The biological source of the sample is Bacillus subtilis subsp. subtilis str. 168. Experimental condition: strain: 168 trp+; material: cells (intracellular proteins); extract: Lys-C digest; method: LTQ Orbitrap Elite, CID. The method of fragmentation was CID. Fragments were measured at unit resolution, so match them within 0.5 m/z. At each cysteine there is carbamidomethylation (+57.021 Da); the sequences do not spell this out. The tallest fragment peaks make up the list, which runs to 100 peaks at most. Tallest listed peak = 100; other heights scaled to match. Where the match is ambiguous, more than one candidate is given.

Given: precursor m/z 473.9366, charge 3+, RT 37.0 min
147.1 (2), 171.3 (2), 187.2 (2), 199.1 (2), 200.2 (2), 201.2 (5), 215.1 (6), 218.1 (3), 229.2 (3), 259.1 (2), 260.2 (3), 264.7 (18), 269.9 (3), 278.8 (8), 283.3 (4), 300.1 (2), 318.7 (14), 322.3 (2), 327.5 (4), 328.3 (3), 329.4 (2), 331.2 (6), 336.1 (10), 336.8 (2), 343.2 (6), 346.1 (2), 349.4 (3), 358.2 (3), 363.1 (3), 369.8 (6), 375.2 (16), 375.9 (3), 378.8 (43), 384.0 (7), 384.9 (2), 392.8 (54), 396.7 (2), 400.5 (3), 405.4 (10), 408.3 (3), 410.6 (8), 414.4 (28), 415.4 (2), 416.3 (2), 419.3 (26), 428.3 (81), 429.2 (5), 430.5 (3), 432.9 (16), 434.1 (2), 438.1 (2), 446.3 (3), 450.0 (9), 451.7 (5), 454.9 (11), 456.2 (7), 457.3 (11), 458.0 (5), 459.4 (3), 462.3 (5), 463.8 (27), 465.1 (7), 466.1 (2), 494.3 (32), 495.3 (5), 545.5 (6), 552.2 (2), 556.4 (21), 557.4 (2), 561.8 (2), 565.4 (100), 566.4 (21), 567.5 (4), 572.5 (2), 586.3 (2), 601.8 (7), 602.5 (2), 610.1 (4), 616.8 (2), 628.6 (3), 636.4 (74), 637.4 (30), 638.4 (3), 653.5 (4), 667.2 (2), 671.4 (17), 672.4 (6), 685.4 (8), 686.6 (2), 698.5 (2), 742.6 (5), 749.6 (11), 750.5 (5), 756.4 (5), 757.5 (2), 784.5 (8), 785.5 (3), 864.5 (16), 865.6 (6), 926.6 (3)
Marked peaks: 565.4 (y5), 428.3 (b8^2), 636.4 (y6), 392.8 (b7^2), 494.3 (y4), 463.8 (b9^2), 419.3 (b8-H2O^2), 566.4 (y5 13C), 556.4 (b5), 671.4 (b6), 432.9 (y8^2), 375.2 (y7^2), 864.5 (y8), 318.7 (y6^2), 457.3 (b4), 454.9 (b9-H2O^2), 749.6 (y7), 336.1 (b6^2), 784.5 (b7), 865.6 (y8 13C), 331.2 (y3), 672.4 (b6 13C), 495.3 (y4 13C), 750.5 (y7 13C), 201.2 (y2-NH3), 218.1 (y2), 785.5 (b7 13C), 358.2 (b3), 926.6 (b9), 557.4 (b5 13C)
Best hit: SNRVVDLAAYIAK (99%)
Modified residues: none; Matched intensity: 63%; Species: Bacillus subtilis; Measured neutral mass: 1418.788 Da; Cleavage: one end was not made by the enzyme; Order not shown by the fragments: S1-R3, A12-K13